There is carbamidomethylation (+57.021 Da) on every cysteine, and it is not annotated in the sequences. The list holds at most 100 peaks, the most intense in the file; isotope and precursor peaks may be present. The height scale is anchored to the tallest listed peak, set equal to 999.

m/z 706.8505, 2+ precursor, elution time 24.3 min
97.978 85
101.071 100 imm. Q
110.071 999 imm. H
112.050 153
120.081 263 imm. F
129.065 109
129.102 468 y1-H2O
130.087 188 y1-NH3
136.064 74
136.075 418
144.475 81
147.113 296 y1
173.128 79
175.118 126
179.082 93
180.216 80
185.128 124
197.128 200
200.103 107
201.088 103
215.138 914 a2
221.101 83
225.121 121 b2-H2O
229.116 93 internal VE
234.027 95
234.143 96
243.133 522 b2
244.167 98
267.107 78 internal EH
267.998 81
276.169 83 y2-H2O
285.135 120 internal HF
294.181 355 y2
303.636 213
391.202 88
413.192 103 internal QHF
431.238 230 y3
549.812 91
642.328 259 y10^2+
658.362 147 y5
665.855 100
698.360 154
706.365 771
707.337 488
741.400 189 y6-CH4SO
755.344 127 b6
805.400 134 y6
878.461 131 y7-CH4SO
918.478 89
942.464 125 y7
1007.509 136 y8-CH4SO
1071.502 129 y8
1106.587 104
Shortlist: {"EIVEHM(+15.99)VQHFK": "99%"}
PTMs: oxidation on M6
Monoisotopic mass: 1411.6918 Da
Precursor mass error: -3.8 ppm
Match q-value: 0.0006
Protein match: Protein argonaute-2 (AGO2, Q9UKV8)
Protein's organism: Homo sapiens
Neutral mass: 1411.686 Da
Order not fixed by the main ion series: V7-Q8

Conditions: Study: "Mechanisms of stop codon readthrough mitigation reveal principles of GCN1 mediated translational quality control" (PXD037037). Species listed for the study: Caenorhabditis elegans and Homo sapiens. Proteins were subjected to digestion with trypsin. Instrument: Q Exactive HF (fragmentation by HCD).